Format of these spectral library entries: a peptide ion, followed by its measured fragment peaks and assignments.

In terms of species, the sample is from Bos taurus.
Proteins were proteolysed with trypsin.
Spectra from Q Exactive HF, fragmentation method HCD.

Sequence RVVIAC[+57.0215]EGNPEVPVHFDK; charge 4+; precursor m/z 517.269
110.072 / 89 = immonium H
129.103 / 579 = y1-H2O
130.086 / 122 = y1-NH3
133.043 / 79 = immonium C(cam)
136.074 / 63
147.113 / 313 = y1
159.092 / 216
175.119 / 78
184.107 / 108
185.165 / 86
187.143 / 65
199.107 / 114
199.181 / 75
201.123 / 122
209.092 / 226
212.103 / 74
215.140 / 87
217.137 / 375
226.119 / 431
227.102 / 280
227.501 / 61
244.130 / 396 = y2-H2O
248.070 / 70
258.091 / 160
260.197 / 89
283.139 / 106
306.160 / 112
326.166 / 58
327.168 / 83
328.223 / 127
333.193 / 409
334.187 / 62 = internal PVH
345.179 / 135
355.245 / 110 = b3
371.172 / 62
451.763 / 73
458.261 / 73
459.261 / 74
460.274 / 147
464.232 / 348
465.264 / 77
468.330 / 206 = b4
500.265 / 78 = b9++
508.784 / 236
511.370 / 64 = a5
534.274 / 132 = y9++
539.366 / 253 = b5
546.263 / 77 = y4
577.315 / 331
580.306 / 68
608.391 / 73
645.329 / 64 = y5
661.769 / 76
662.338 / 132
690.399 / 393
699.403 / 72 = b6
702.375 / 69
742.385 / 276 = y6
773.445 / 143
787.469 / 246
791.458 / 999
820.445 / 162
841.463 / 80 = y7
904.455 / 124
Chance of being right: 0.99